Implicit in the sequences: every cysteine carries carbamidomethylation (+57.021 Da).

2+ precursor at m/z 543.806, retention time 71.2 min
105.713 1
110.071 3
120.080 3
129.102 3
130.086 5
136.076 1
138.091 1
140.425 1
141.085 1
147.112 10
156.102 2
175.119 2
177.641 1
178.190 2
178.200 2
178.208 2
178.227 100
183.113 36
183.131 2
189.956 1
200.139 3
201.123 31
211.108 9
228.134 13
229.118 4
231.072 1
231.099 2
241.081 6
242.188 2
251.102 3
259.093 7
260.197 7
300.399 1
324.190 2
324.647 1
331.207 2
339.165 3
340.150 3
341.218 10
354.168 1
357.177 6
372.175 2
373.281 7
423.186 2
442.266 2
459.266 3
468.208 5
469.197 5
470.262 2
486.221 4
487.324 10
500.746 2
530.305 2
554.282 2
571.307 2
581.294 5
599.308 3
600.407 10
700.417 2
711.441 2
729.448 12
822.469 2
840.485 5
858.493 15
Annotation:
| m/z | ion |
|---|---|
| 201.123 | a2 |
| 858.493 | y7 |
| 729.448 | y6 |
| 487.324 | y4 |
| 600.407 | y5 |
| 341.218 | int. INL |
| 147.112 | y1 |
| 211.108 | b2-H2O |
| 260.197 | y2 |
| 373.281 | y3 |
| 357.177 | int. EIN |
| 840.485 | y7-H2O |
| 130.086 | y1-NH3 |
| 469.197 | b4-H2O |
| 486.221 | int. EEIN |
| 229.118 | b2 |
| 129.102 | y1-H2O |
| 339.165 | int. EIN-H2O |
| 340.150 | b3-H2O |
| 470.262 | int. EINL |
| 242.188 | y2-H2O |
| 711.441 | y6-H2O |
| 372.175 | int. EEI |
| 354.168 | int. EEI-H2O |
Possible peptides:
1) EVEEINLLK (prob. 99%)
Mods: none
Formula: C48H83N11O17
Monoisotopic mass: 1085.5968 Da
Backbone bonds with an ion: 7 of 8
Specificity: one end was not made by the enzyme
Order not fixed by the main ion series: E1-V2

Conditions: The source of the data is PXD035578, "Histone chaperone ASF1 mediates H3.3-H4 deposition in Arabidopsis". Origin (species): Arabidopsis thaliana. Protease for the digest: trypsin. MS2 fragmentation method: HCD.